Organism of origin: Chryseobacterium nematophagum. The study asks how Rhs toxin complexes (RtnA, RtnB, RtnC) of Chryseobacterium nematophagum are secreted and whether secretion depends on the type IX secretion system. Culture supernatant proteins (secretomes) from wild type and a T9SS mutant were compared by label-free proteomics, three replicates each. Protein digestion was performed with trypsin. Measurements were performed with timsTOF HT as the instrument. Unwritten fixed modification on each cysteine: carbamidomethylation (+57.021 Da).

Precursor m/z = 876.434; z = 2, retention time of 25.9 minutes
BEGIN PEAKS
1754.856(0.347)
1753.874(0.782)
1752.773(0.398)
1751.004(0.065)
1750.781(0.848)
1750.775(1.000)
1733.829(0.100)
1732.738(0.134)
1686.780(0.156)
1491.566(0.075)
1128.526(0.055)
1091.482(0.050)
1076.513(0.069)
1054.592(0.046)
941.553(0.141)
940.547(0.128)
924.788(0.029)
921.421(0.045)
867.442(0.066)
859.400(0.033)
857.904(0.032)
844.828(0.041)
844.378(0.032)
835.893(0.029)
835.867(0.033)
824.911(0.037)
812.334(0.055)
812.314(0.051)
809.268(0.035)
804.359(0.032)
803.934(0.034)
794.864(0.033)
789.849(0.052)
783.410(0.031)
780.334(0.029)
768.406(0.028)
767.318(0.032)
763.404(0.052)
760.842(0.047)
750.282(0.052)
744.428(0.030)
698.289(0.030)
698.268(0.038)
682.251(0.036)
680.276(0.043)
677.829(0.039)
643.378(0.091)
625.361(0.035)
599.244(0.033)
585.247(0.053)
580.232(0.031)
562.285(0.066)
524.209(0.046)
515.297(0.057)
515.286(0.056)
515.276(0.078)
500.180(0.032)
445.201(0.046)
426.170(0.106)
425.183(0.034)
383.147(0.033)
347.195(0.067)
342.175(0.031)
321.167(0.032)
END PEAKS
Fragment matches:
y3: 347.20
y5: 515.29
y6: 643.38
y7: 744.43
y9: 940.55
y10: 1054.59
b3: 426.17
b6: 698.27
b7: 812.31
b6-H2O: 680.28
b10-H2O: 1091.48
b15-NH3++: 794.86
p-H2O++: 867.44
y9 isotope: 941.55
Rank 1: YFDSNANPVTKPAAQ(+0.98)K
Match probability: 70%
Precursor neutral mass: 1750.853 Da